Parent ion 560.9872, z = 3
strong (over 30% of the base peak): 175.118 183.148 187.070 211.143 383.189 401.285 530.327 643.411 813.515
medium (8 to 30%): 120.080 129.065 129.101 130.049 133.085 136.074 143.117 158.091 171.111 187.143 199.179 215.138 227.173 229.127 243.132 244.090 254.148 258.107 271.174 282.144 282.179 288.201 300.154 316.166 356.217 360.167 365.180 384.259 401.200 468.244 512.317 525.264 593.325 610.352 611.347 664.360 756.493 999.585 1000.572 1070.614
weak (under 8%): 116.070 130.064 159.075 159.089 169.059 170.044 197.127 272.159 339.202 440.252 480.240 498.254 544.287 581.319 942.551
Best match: EGLTPLAGEGLLELIR
Certainty: confident, 99%
Next best: none
Calculated monoisotopic mass: 1679.9458 Da
Bonds covered: 14 of 15
Protein: Beta sliding clamp (dnaN, A0A0K2G663)
Location: 124-139
Protein's organism: Nitrospira moscoviensis
Stretches of unproven order: E1-G2
Fragment annotation: 175.12 y1 +R; 288.20 y2 +I; 401.29 y3 +L; 530.33 y4 +E; 643.41 y5 +L; 756.49 y6 +L; 813.52 y7 +G; 942.55 y8 +E; 999.59 y9 +G; 1070.61 y10 +A; 187.07 b2 +EG; 300.15 b3 +L; 401.20 b4 +T; 498.25 b5 +P; 158.09 y1-NH3; 271.17 y2-NH3; 384.26 y3-NH3; 512.32 y4-H2O; 169.06 b2-H2O; 282.14 b3-H2O; 383.19 b4-H2O; 480.24 b5-H2O; 593.33 b6-H2O; 664.36 b7-H2O; 159.08 a2; 272.16 a3; 129.07 internal AG; 143.12 internal GL-CO; 171.11 internal GL; 183.15 internal PL-CO; 187.14 internal LT-CO; 197.13 internal LT-H2O; 199.18 internal LL-CO; 211.14 internal PL; 215.14 internal LT; 227.17 internal LL; 243.13 internal LE; 244.09 internal GEG; 258.11 internal AGE; 282.18 internal PLA; 339.20 internal PLAG; 356.22 internal LLE; 468.24 internal PLAGE; 525.26 internal PLAGEG

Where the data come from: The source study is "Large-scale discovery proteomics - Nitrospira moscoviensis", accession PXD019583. The sample was taken from Nitrospira moscoviensis. Sample details: run type: fraction series; strain: M-1; genome: NZ_CP011801.1; material: cells; medium: NOB mineral salts medium with nitrite; setting: membrane bioreactor, steady state; extract: soluble protein fraction, high pH reversed-phase fractionated; fraction: high pH fraction 8. Proteolysis was carried out with trypsin. The instrument used was Q Exactive.